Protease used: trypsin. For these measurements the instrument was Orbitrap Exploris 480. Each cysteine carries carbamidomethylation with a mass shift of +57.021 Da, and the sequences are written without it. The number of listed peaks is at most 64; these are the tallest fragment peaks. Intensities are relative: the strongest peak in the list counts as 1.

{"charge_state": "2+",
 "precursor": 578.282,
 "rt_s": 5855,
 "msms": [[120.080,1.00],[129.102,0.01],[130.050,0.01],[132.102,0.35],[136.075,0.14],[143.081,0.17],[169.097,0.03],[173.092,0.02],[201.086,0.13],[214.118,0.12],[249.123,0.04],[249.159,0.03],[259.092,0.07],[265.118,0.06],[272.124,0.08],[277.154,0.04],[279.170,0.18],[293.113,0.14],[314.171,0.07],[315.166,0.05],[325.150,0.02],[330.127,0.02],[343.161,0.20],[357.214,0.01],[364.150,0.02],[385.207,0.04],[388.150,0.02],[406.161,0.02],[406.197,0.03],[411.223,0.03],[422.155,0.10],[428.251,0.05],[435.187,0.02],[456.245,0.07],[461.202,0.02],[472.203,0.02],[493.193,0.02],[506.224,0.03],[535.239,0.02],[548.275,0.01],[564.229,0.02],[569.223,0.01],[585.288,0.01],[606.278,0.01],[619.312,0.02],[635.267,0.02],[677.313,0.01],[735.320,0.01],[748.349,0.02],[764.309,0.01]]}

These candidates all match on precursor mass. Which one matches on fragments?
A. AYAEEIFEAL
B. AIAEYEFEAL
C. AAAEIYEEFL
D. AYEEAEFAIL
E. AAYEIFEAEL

Option: C; peptide: AAAEIYEEFL.

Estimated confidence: 99%
What each peak is: 120.080 imm. F, 132.102 y1, 343.161 b4, 279.170 y2, 143.081 b2, 293.113 internal-YE, 136.075 imm. Y, 201.086 internal-AE, 214.118 b3, 422.155 internal-YEE, 272.124 internal-AAE, 314.171 internal-AEI, 259.092 internal-EE, 456.245 b5, 265.118 internal-YE-CO, 428.251 a5, 315.166 a4, 385.207 internal-AAEI, 277.154 internal-IY, 249.159 internal-IY-CO, 406.197 internal-EIY, 619.312 b6, 325.150 b4-H2O, 535.239 internal-EIYE, 748.349 b7, 406.161 internal-EEF, 388.150 internal-EEF-H2O, 173.092 internal-AE-CO, 569.223 internal-YEEF